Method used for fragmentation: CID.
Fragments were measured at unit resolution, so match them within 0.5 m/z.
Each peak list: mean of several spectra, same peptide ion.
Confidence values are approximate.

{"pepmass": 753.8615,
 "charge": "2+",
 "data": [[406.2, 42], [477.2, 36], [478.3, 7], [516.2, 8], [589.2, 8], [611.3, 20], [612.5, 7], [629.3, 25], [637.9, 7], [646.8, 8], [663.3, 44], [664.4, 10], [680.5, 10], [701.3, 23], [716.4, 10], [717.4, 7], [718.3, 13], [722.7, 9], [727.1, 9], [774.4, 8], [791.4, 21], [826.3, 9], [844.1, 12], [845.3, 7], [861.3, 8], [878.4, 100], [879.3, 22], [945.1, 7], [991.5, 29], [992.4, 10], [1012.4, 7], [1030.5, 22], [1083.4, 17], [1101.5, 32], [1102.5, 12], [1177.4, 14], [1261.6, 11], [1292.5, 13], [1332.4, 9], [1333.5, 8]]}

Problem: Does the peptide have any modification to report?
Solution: Yes, the peptide bears carbamidomethylation on C10.

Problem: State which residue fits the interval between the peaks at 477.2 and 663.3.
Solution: The residue matching the gap of 186.1 is tryptophan (W), residue mass 186.1.

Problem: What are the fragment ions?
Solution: 406.2 y3 +C[Carbamidomethyl]AR | 477.2 y4 +A | 663.3 y5 +W | 791.4 y6 +Q | 878.4 y7 +S | 991.5 y8 +L | 589.2 y9++ +W | 1292.5 y10 +D | 646.8 y10++ | 516.2 b4 | 629.3 b5 +L | 716.4 b6 +S | 1030.5 b8 +QW | 1101.5 b9 +A | 1261.6 b10 +C[Carbamidomethyl] | 774.4 y6-NH3 | 861.3 y7-NH3 | 637.9 y10-H2O++ | 611.3 b5-H2O | 1012.4 b8-H2O | 478.3 y4 13C | 664.4 y5 13C | 879.3 y7 13C | 992.4 y8 13C | 1102.5 b9 13C

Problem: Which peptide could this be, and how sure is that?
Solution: TLDWLSQWAC[Carbamidomethyl]AR
Match probability: 99%